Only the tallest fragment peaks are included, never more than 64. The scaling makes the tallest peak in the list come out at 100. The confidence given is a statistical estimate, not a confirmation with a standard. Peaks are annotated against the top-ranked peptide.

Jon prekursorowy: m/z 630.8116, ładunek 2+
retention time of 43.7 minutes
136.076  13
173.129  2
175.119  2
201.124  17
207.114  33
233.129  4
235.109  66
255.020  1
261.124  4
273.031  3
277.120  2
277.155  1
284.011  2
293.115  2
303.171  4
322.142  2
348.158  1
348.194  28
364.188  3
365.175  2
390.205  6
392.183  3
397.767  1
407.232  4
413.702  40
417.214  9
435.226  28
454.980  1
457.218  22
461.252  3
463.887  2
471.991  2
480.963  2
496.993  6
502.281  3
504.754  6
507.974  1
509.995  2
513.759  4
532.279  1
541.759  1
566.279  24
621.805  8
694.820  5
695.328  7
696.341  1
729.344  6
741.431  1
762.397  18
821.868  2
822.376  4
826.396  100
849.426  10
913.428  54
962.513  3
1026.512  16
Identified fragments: immonium Y 136.076; internal LS-CO 173.129; y_1 175.119; internal LS 201.124; a_2 207.114; internal PY-CO 233.129; b_2 235.109; internal PY 261.124; internal YL 277.155; internal SPY 348.158; b_3 348.194; internal YLS 364.188; y_5²⁺ 365.175; a_4 407.232; y_6²⁺ 413.702; b_4-H2O 417.214; b_4 435.226; y_7²⁺ 457.218; y_4-CH4SO 502.281; y_8-H2O²⁺ 504.754; y_8²⁺ 513.759; b_5 532.279; y_4 566.279; prec-H2O²⁺ 621.805; y_5 729.344; y_6-CH4SO 762.397; y_6 826.396; y_7-CH4SO 849.426; y_7 913.428; y_8-CH4SO 962.513; y_8 1026.512
Likeliest peptide: AYLSPYPFM[+15.9949]R (0.99)
Modifications: oxidation on M9
Monoisotopic mass: 1259.6009 Da
Precursor error: +6.2 ppm
Intensity explained: 89%
Source protein: Transmembrane protein 182 (TMEM182, Q6ZP80)
Position in protein: 89-98
Order taken from the database: A1-Y2, P7-M9

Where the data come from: Derived from Homo sapiens. Frag. method: HCD.